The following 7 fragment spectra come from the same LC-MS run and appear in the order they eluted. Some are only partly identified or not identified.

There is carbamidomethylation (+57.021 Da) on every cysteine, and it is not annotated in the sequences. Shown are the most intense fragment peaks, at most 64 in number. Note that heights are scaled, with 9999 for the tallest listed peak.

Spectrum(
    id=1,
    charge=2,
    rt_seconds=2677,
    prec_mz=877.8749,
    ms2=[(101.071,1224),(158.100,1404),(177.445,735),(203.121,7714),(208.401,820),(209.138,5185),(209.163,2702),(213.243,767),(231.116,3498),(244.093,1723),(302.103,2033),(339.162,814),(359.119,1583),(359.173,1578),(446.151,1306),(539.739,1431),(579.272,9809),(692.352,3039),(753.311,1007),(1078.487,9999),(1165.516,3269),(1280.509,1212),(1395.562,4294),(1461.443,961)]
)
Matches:
1. MVQDDSPCEISTSER selected as M+1 0.90
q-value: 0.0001 | Neutral mass: 1753.735 Da (M+1 peak) | Residues the ladder does not order: M1-V2, P7-E9, S11-R15
What each peak is:
- 579.272: y5
- 692.352: y6
- 1078.487: y9
- 539.739: y9 2+
- 1165.516: y10
- 1395.562: y12
- 231.116: b2
- 359.173: b3
- 753.311: y13-H2O 2+
- 203.121: a2
- 244.093: internal-QD
- 359.119: internal-QDD
- 446.151: internal-QDDS
- 101.071: immonium Q

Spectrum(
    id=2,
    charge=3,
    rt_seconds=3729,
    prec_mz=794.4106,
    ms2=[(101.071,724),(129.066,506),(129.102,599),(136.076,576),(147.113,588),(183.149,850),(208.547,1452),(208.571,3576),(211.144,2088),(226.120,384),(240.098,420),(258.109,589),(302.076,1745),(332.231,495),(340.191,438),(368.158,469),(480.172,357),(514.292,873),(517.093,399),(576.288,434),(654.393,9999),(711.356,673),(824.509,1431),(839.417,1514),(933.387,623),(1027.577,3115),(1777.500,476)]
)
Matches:
1. LPIEEEQQQEQPLQLEDGKK selected as M+2 0.90
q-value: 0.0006 | Neutral mass: 2380.210 Da (M+2 peak) | Residues the ladder does not order: L1-P2, I3-E6, Q8-Q11, P12-D17, G18-K19
What each peak is:
- 147.113: y1
- 332.231: y3
- 1027.577: y9
- 514.292: y9 2+
- 211.144: b2
- 711.356: b6
- 839.417: b7
- 129.102: y1-H2O
- 183.149: a2
- 101.071: immonium Q

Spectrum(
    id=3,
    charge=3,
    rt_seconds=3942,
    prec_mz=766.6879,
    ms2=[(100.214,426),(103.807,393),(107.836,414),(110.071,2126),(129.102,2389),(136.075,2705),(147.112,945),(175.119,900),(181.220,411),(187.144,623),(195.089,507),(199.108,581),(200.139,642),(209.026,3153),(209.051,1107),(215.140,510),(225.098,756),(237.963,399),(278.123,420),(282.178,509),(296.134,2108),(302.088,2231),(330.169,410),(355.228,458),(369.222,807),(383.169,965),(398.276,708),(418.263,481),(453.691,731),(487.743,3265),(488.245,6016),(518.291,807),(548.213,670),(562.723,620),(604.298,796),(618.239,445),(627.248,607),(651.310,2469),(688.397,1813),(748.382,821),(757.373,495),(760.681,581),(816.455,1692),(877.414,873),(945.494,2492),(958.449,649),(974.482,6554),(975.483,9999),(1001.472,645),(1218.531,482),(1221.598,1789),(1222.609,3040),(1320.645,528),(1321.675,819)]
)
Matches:
1. SAHSPSSHDAM(+15.99)EVEQGLTELR selected as M+1 0.99
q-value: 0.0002 | Neutral mass: 2297.042 Da (M+1 peak) | Residues the ladder does not order: S1-H3, P5-D9, G16-L17, T18-L20
What each peak is:
- 175.119: y1
- 518.291: y4
- 688.397: y6
- 816.455: y7
- 945.494: y8
- 1320.645: y11
- 1001.472: y18 2+
- 296.134: b3
- 383.169: b4
- 453.691: b9 2+
- 562.723: b11 2+
- 627.248: b12 2+
- 278.123: b3-H2O
- 618.239: b12-H2O 2+
- 760.681: precursor-NH3 3+
- 110.071: immonium H

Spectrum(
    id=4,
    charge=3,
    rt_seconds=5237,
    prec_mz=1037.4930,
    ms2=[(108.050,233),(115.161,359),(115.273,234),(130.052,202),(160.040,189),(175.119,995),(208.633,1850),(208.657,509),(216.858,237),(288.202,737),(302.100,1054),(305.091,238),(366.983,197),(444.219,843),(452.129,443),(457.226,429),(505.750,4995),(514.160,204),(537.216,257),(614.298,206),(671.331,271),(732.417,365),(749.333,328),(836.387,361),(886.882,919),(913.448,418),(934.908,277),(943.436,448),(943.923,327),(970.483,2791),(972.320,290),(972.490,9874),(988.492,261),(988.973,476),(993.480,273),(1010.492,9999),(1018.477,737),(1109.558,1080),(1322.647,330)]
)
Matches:
1. SCGM(+15.99)LLAASDAAHENVELLVPPEGSVPGDR selected as M+3 0.70
2. SCGM(+15.99)LLAASDAAHEN(+0.98)VELLVPPEGSVPGDR selected as M+2 0.15
The extra dalton could be deamidation or an isotope peak.
Neutral mass: 3109.457 Da (M+3 peak)
What each peak is, taking the likeliest candidate:
- 175.119: y1
- 444.219: y4
- 913.448: y9
- 457.226: y9 2+
- 1010.492: y10
- 505.750: y10 2+
- 1109.558: y11
- 972.490: y18 2+
- 305.091: b3
- 452.129: b4
- 749.333: b7
- 886.882: b17 2+
- 943.436: b18 2+
- 614.298: b6-CH4SO
- 934.908: b18-NH3 2+

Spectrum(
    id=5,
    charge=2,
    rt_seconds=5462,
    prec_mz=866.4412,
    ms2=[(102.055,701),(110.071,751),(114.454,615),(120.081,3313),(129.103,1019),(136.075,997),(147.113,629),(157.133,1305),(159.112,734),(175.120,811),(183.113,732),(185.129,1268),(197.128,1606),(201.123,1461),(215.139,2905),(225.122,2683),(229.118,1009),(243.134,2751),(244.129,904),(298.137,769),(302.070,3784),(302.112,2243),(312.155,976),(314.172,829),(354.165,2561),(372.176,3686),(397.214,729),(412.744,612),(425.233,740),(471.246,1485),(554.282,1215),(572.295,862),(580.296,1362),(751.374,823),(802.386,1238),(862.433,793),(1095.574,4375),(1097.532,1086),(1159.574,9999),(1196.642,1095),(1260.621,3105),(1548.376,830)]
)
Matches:
1. EIEVTPAEVAEQLM(+15.99)R selected as M+1 0.85
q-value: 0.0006 | Neutral mass: 1730.868 Da (M+1 peak) | Residues the ladder does not order: E1-I2, P6-E8, V9-M14
What each peak is:
- 175.120: y1
- 862.433: y7
- 1159.574: y10
- 580.296: y10 2+
- 1260.621: y11
- 243.134: b2
- 372.176: b3
- 471.246: b4
- 572.295: b5
- 1095.574: y10-CH4SO
- 225.122: b2-H2O
- 354.165: b3-H2O
- 554.282: b5-H2O
- 102.055: a1
- 215.139: a2
- 183.113: internal-VT-H2O
- 201.123: internal-VT
- 229.118: internal-EV

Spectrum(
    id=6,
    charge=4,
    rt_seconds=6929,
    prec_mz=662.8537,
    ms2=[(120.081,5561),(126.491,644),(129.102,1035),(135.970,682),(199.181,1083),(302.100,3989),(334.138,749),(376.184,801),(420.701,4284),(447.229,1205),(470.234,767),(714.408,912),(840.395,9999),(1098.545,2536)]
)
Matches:
1. QKLTGSVLSSFLDFALVPGSEAHSR selected as M+2 0.60
Neutral mass: 2647.386 Da (M+2 peak)
What each peak is:
- 840.395: y8
- 420.701: y8 2+
- 470.234: y9 2+
- 714.408: b7
- 120.081: b2-H2O 2+
- 334.138: internal-DFA
- 376.184: internal-FLD

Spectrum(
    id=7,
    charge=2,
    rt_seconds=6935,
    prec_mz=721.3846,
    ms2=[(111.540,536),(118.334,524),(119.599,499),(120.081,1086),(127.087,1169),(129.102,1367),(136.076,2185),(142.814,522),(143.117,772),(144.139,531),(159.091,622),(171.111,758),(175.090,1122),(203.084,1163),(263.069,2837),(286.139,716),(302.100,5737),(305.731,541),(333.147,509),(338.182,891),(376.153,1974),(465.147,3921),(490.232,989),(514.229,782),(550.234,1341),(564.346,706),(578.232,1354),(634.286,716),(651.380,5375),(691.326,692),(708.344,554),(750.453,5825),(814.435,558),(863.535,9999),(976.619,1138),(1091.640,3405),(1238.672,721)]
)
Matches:
1. AMM(+15.99)DILVSLIYR selected as M+1 0.99
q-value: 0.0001 | Neutral mass: 1440.755 Da (M+1 peak) | Residues the ladder does not order: A1-M2, Y11-R12
What each peak is:
- 338.182: y2
- 564.346: y4
- 651.380: y5
- 750.453: y6
- 863.535: y7
- 976.619: y8
- 1091.640: y9
- 1238.672: y10
- 203.084: b2
- 465.147: b4
- 578.232: b5
- 691.326: b6
- 514.229: b5-CH4SO
- 175.090: a2
- 550.234: a5
- 263.069: internal-M(+15.99)D
- 376.153: internal-M(+15.99)DI
- 136.076: immonium Y

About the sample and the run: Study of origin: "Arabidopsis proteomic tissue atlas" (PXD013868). Taxon: Arabidopsis thaliana. Sample details: strain: Columbia-0; genotype: wild type. Protein cleavage by trypsin. The peptide ions were fragmented by HCD; the mass spectrometer was Q Exactive HF.